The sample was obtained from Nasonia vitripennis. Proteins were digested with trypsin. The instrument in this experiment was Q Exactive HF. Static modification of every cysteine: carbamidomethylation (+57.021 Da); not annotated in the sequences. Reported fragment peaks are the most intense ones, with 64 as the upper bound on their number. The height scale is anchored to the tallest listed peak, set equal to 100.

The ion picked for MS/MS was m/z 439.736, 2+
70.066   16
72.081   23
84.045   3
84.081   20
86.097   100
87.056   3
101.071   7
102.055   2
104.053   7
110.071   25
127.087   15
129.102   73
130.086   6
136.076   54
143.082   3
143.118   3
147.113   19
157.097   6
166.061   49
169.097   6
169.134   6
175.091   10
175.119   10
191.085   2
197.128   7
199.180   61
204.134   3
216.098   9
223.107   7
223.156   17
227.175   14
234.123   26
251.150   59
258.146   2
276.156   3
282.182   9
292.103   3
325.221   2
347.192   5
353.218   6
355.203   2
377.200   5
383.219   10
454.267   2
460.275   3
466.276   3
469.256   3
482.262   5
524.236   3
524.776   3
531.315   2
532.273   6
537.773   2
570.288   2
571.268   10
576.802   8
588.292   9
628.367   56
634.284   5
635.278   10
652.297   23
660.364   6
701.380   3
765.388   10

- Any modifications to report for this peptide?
  Yes, oxidation on M4.

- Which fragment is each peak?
  84.05 [immonium E-H2O] | 84.08 [immonium K-NH3] | 86.10 [immonium L/I] | 101.07 [immonium Q] | 102.06 [immonium E] | 104.05 [immonium M] | 129.10 [y1-H2O] | 130.09 [y1-NH3] | 147.11 [y1] | 199.18 [a2] | 227.18 [b2] | 258.15 [y2-H2O] | 276.16 [y2] | 377.20 [y3] | 524.24 [y4] | 634.28 [y5-H2O] | 635.28 [y5-NH3] | 652.30 [y5] | 701.38 [y6-CH4SO] | 765.39 [y6]

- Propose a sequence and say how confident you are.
  LLQM(ox)TEK, probability 0.99
Probably mixed in: IHPALAEK/2 at m/z 439.76, with 251.15 [b2] | 347.19 [y3] | 460.28 [y4] | 531.32 [y5] | 628.37 [y6]